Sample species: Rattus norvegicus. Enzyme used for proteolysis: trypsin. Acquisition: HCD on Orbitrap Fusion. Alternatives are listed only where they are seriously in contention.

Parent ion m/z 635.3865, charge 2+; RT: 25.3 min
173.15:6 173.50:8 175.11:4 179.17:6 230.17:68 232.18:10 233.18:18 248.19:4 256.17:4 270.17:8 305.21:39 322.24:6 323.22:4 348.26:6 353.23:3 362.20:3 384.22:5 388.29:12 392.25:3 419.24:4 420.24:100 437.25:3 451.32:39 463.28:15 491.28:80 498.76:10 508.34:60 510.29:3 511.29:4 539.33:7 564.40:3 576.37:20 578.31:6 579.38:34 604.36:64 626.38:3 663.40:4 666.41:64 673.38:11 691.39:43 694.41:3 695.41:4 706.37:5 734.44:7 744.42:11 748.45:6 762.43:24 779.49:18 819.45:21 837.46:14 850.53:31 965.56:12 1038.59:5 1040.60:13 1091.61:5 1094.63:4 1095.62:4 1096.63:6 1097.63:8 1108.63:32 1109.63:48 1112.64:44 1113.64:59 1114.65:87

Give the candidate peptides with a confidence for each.
1. [+304.2071]-DAISAGK[+304.2071] [99%]

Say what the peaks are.
b1 420.24
b2 491.28
y4 666.41
b3 604.36
y2 508.34
b4 691.39
intact tag 305.21
y1 451.32
y3 579.38
y6 850.53
b5 762.43
b6 819.45
a3 576.37
y5 779.49
a2 463.28
b5-H2O 744.42
b4-H2O 673.38
a5 734.44
a4 663.40
a1 392.25
precursor-H2O 2+ 626.38

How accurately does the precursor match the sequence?
Calc. m/z 635.3865, error -0.1 ppm.

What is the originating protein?
Calcium homeostasis endoplasmic reticulum protein (Cherp, D3ZAX5), residues 171 to 177.

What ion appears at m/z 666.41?
The signal at m/z 666.41 is annotated y4: the last 4 residues (SAGK), charge 1+.

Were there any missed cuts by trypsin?
Count: 0.